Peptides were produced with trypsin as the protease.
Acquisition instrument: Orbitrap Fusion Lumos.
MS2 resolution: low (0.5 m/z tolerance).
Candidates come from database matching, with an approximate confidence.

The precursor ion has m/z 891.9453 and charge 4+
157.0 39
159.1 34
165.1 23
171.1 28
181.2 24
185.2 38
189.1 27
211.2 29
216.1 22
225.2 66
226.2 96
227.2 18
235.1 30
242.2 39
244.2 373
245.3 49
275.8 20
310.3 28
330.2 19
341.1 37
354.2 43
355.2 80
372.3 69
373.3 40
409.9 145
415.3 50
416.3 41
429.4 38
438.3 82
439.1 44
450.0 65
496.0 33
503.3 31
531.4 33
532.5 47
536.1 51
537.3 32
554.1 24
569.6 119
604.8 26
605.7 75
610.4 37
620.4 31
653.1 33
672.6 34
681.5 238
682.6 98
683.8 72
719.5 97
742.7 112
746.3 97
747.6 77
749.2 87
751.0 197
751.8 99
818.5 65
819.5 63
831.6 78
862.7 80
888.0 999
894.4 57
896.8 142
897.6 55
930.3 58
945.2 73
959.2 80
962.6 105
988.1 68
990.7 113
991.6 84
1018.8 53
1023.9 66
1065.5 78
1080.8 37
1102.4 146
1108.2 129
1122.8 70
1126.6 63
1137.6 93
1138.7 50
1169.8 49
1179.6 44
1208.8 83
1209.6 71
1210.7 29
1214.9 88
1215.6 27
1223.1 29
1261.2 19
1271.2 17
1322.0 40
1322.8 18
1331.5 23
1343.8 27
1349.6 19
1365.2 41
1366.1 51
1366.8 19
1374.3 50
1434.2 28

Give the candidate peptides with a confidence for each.
QNSHSHSTPSSSVRPNSPSPTALAFGDHPIVQPK (prob. 0.99)

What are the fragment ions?
244.2 -> y2 | 372.3 -> y3 | 681.5 -> y6 | 818.5 -> y7 | 409.9 -> y7(2+) | 990.7 -> y9 | 1137.6 -> y10 | 569.6 -> y10(2+) | 888.0 -> y17(2+) | 1343.8 -> y26(2+) | 330.2 -> b3 | 988.1 -> b19(2+) | 1214.9 -> b24(2+) | 1374.3 -> b27(2+) | 354.2 -> y3-H2O | 355.2 -> y3-NH3 | 226.2 -> y2-H2O or b2-NH3 | 1108.2 -> b32(3+) or y32(3+) | 682.6 -> y6 isotope | 991.6 -> y9 isotope | 1138.7 -> y10 isotope

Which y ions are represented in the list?
y2, y3, y6, y7, y9, y10, y17 and y26.